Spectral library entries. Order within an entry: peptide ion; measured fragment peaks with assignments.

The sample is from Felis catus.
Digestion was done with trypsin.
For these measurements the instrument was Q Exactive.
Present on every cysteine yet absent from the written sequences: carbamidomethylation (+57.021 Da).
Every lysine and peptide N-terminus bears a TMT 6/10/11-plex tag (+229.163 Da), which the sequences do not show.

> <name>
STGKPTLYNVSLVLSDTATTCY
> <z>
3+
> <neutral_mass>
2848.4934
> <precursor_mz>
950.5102
# m/e,rel. int.,assignment
110.07,0.136,
119.08,0.257,
120.08,0.312,
133.04,0.330,imm(C(cam))
136.08,0.250,imm(Y)
138.06,0.188,
175.12,0.132,
185.09,0.175,
204.09,0.110,
230.17,0.436,cleaved tag
248.18,0.108,
262.09,0.229,internal TC
286.10,0.150,
324.10,0.147,y2-H2O+
325.09,0.118,
342.11,0.521,y2+
376.28,0.225,
416.77,0.182,b4++
507.30,0.109,
530.31,0.110,
536.31,0.103,
558.37,0.130,
572.36,0.299,b7++
653.89,0.321,b8++
710.91,0.802,b9++
735.39,0.150,
746.44,0.115,
760.45,0.499,b10++
794.96,0.643,b11-H2O++
802.45,0.108,
803.46,0.163,
803.97,1.000,b11++
832.53,0.131,b4+
847.01,0.102,
851.50,0.538,b12-H2O++
860.51,0.726,b12++
910.04,0.747,b13++
926.48,0.135,
966.58,0.181,b14++
1067.62,0.186,b16++
Chance of being right: 0.99

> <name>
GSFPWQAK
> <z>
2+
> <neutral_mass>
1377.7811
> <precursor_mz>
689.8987
# m/e,rel. int.,assignment
100.10,0.077,
110.07,0.065,
120.08,0.164,imm(F)
125.07,0.072,
159.09,0.070,imm(W)
175.16,0.062,
188.16,0.144,
229.17,0.063,
230.17,1.000,cleaved tag
248.18,0.064,
256.15,0.112,internal PW-CO
259.20,0.084,a1+
284.14,0.175,internal PW
287.19,0.204,b1+
346.23,0.263,a2+
374.22,0.659,b2+
376.28,0.395,y1+
412.20,0.165,internal PWQ
447.31,0.398,y2+
483.24,0.064,internal PWQA
493.30,0.667,a3+
503.29,0.094,y6++
521.29,0.717,b3+
558.35,0.077,y3-NH3+
575.37,0.291,y3+
681.38,0.085,precursor-NH3++
701.38,0.128,
761.45,0.153,y4+
776.43,0.156,a5+
804.42,0.156,b5+
821.46,0.086,
858.50,0.714,y5+
904.49,0.072,a6+
932.48,0.183,b6+
1003.52,0.086,b7+
1005.57,0.115,y6+
1092.60,0.067,y7+
1149.63,0.121,
1220.67,0.101,
1221.67,0.708,
Chance of being right: 0.99

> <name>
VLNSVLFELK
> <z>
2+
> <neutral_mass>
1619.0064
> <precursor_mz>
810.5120
# m/e,rel. int.,assignment
102.06,0.095,imm(E)
110.07,0.395,
120.08,0.298,imm(F)
136.08,0.137,
143.12,0.077,
176.16,0.077,
188.16,0.081,
230.17,1.000,cleaved tag
248.18,0.575,
253.09,0.144,
301.24,0.188,a1+
329.24,0.309,b1+
376.28,0.471,y1+
442.32,0.151,b2+
475.35,0.078,
489.36,0.140,y2+
513.77,0.079,
556.37,0.091,b3+
572.40,0.245,
586.34,0.081,
618.40,0.084,y3+
643.40,0.163,b4+
715.38,0.111,
719.47,0.142,
742.47,0.173,b5+
765.47,0.115,y4+
802.00,0.093,precursor-NH3++
835.50,0.071,
844.43,0.093,
855.55,0.115,b6+
861.94,0.138,
871.03,0.095,
878.56,0.124,y5+
918.49,0.075,
927.46,0.080,
945.47,0.152,
1044.54,0.113,
1131.67,0.085,
1157.64,0.082,
1462.89,0.109,
Chance of being right: 0.99

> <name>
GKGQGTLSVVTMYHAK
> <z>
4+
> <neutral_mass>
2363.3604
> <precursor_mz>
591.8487
# m/e,rel. int.,assignment
102.06,0.129,
104.05,0.157,imm(M)
110.07,1.000,imm(H)
120.08,0.051,
136.08,0.510,imm(Y)
158.09,0.052,
175.12,0.226,
176.16,0.044,
183.11,0.053,
209.10,0.058,internal HA
230.17,0.472,cleaved tag
245.18,0.048,
248.18,0.364,
292.69,0.328,y3++
316.16,0.046,
328.11,0.052,
333.19,0.124,
376.28,0.510,y1+
447.31,0.737,y2+
480.30,0.128,
494.30,0.153,b6++
526.30,0.099,
536.85,0.092,
550.84,0.238,b7++
573.26,0.104,
580.36,0.092,
580.85,0.049,
584.37,0.340,y3+
585.36,0.389,b8-H2O++
593.86,0.048,
594.36,0.683,b8++
629.90,0.078,
634.89,0.162,b9-H2O++
643.90,0.517,b9++
693.43,0.350,b10++
734.95,0.228,b11-H2O++
743.95,0.249,b11++
747.42,0.123,
848.39,0.140,
849.41,0.047,
Chance of being right: 0.99

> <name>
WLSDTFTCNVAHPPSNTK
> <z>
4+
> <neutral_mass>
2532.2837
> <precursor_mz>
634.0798
# m/e,rel. int.,assignment
103.05,0.102,
110.07,0.446,imm(H)
119.08,0.077,
120.08,1.000,imm(F)
133.04,0.090,imm(C(cam))
181.11,0.053,internal AH-CO
209.10,0.058,internal AH
221.13,0.059,
230.17,0.229,cleaved tag
235.12,0.051,internal HP
251.17,0.054,
262.09,0.069,internal TC
275.08,0.085,internal CN
374.15,0.071,internal CNV
376.28,0.109,y1+
388.22,0.086,
416.25,0.184,b1+
422.21,0.042,internal NVAH
436.76,0.564,y6++
477.32,0.082,y2+
505.29,0.061,y7++
529.33,0.156,b2+
540.80,0.051,
554.25,0.044,
582.25,0.042,
591.37,0.065,y3+
616.37,0.103,b3+
647.36,0.068,y10++
678.40,0.108,y4+
683.29,0.041,
727.37,0.065,y11++
731.39,0.512,b4+
775.45,0.258,y5+
777.90,0.074,y12++
788.42,0.063,
804.45,0.051,a5+
814.43,0.162,b5-H2O+
832.44,0.311,b5+
872.50,0.585,y6+
979.51,0.070,b6+
Chance of being right: 0.99

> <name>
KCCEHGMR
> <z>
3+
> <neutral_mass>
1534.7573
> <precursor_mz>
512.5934
# m/e,rel. int.,assignment
110.07,0.422,imm(H)
112.09,0.124,imm(R-NH3)
113.07,0.103,
115.09,0.094,
116.07,0.132,
156.12,0.066,
158.09,0.163,y1-NH3+
175.12,1.000,y1+
188.16,0.061,
230.17,0.385,cleaved tag
273.12,0.063,
280.22,0.122,
294.22,0.061,b1++
382.54,0.070,
391.87,0.069,
403.75,0.065,
404.25,0.070,
410.88,0.065,
460.25,0.065,
472.28,0.073,
472.78,0.143,
486.28,0.060,
486.78,0.091,
500.24,0.138,y4+
504.77,0.126,
505.62,0.065,
505.95,0.066,
518.77,0.132,b4++
561.30,0.070,
572.82,0.098,
573.31,0.103,
615.81,0.101,b6++
679.87,0.166,
681.32,0.066,b7++
687.86,0.119,
688.36,0.300,
689.84,0.312,
690.33,0.250,
690.83,0.281,
1218.60,0.062,
Chance of being right: 0.98